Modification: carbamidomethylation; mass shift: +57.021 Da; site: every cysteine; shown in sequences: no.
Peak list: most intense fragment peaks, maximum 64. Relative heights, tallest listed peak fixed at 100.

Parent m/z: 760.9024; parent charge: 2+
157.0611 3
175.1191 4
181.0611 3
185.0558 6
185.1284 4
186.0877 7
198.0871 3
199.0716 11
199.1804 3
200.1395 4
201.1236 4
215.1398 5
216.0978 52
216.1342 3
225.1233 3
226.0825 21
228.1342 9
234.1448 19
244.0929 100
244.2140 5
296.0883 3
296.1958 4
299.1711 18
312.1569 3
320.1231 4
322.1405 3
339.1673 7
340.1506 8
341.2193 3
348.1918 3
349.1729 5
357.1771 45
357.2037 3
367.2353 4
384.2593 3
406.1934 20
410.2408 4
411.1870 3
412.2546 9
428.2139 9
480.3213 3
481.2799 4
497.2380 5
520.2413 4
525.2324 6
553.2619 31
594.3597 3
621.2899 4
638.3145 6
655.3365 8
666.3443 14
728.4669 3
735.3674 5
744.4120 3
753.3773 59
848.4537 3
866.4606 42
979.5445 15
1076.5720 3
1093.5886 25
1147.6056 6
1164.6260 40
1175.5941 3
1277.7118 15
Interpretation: NEIANLISLFGDSK
Match confidence: 99%
Modified residues: none
Molecular formula: C67H109N17O23
Monoisotopic mass: 1519.7882 Da
Precursor error: +1.3 ppm
Matched intensity: 86%
Bond coverage: 11 of 13
Source protein: Profilin (EHI_109900, C4M3K9)
Location: 41-54
Protein's organism: Entamoeba histolytica
Observed mass: 1519.790 Da
Order not shown by the fragments: N1-E2, S13-K14
Ion assignments: int(IA) 185.13; int(AN) 186.09; int(NL-CO) 200.14; int(IS) 201.12; a2 216.10; y2-H2O 216.13; b2-H2O 226.08; int(NL) 228.13; y2 234.14; b2 244.09; int(IAN) 299.17; int(FGD) 320.12; b3-H2O 339.17; b3-NH3 340.15; int(NLI) 341.22; int(SLF) 348.19; y3 349.17; b3 357.18; y4 406.19; b4-NH3 411.19; int(IANL) 412.25; b4 428.21; b5-NH3 525.23; y5 553.26; b6-NH3 638.31; b6 655.34; y6 666.34; y7-H2O 735.37; y7 753.38; y8-H2O 848.45; y8 866.46; y9 979.54; y10-NH3 1076.57; y10 1093.59; y11-NH3 1147.61; y11 1164.63; y12 1277.71

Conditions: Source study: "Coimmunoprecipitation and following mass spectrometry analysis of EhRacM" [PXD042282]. Organism(s): Entamoeba histolytica HM-1:IMSS. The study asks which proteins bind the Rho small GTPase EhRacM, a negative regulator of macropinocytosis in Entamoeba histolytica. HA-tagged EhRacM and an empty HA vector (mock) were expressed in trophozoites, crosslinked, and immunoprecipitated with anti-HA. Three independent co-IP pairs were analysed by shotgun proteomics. Proteins were cut into peptides with trypsin. Instrument used: Orbitrap Fusion Lumos.